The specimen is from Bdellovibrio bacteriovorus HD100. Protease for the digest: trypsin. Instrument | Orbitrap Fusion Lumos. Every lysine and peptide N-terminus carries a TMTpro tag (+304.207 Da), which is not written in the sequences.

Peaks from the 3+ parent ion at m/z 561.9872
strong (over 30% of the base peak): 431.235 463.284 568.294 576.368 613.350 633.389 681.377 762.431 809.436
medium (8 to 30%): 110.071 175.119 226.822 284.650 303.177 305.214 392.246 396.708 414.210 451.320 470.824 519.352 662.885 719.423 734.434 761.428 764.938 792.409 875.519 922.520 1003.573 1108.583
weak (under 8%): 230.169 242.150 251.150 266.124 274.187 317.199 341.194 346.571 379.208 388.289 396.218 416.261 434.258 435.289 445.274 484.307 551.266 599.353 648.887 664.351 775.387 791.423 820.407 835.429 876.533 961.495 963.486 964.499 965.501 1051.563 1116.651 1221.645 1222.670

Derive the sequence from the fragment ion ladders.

The precursor ion (m/z 561.9872, charge 3+) has a neutral mass of 1682.940 Da.

y series, C-terminal end first, starting from the mass of water plus a proton (19.018):
y1 175.119: +156.101 = R
y2 303.177: +128.058 = Q
y3 431.235: +128.058 = Q
y4 568.294: +137.059 = H
y5 681.377: +113.083 = L/I
y6 809.436: +128.059 = Q
y7 922.520: +113.084 = L/I
y8 1051.563: +129.043 = E
y9 1108.583: +57.020 = G
From the final y ion to the whole peptide (MH+): 575.36 = unidentified residues

The b ions, taken from the N-terminus, build up from a proton (1.007):
b1 392.246: +391.239 = S with the terminal +304.21
b2 463.284: +71.038 = A
b3 576.368: +113.084 = L/I
b4 633.389: +57.021 = G
b5 762.431: +129.042 = E
b6 875.519: +113.088 = L/I
b7 1003.573: +128.054 = Q
b8 1116.651: +113.078 = L/I

SALGEIQLHQQR, calculated mass 1682.939 Da, is the peptide that was matched. Note that the steps do not separate L from I.

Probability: 0.99
Labelled peaks: 110.071 (imm H) | 175.119 (y1) | 242.150 (int IQ) | 251.150 (int LH) | 266.124 (int HQ) | 284.650 (y4++) | 303.177 (y2) | 305.214 (intact tag) | 341.194 (y5++) | 379.208 (int QLH) | 392.246 (b1) | 396.708 (y6-NH3++) | 414.210 (y3-NH3) | 431.235 (y3) | 435.289 (a2) | 445.274 (b2-H2O) | 463.284 (b2) | 551.266 (y4-NH3) | 568.294 (y4) | 576.368 (b3) | 633.389 (b4) | 664.351 (y5-NH3) | 681.377 (y5) | 734.434 (a5) | 762.431 (b5) | 792.409 (y6-NH3) | 809.436 (y6) | 875.519 (b6) | 922.520 (y7) | 1003.573 (b7) | 1051.563 (y8) | 1108.583 (y9) | 1116.651 (b8)